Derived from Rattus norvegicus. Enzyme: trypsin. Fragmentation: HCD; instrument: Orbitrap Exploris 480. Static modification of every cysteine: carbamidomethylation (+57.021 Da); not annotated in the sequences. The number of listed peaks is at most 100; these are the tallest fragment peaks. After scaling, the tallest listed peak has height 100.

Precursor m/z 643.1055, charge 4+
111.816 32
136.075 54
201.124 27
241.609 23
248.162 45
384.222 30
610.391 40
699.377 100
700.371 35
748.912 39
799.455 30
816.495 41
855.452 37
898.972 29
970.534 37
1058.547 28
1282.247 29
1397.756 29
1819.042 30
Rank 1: VGLNLLYAQTVSDIEHGWILVTK
P(correct): 0.90
Competing matches: -
Monoisotopic mass: 2568.3952 Da
Matched intensity: 61%
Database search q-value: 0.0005
Source protein: Sorting nexin-17 (Snx17, Q6AYS6)
Residues: 219-241
Taxon: Rattus norvegicus
Measured neutral mass: 2568.393 Da
Annotated peaks: immonium Y = 136.075, internal-TV = 201.124, y2 = 248.162, b4 = 384.222, b6 = 610.391, y12++ = 699.377, y13++ = 748.912, y7 = 816.495, y16++ = 898.972, y12 = 1397.756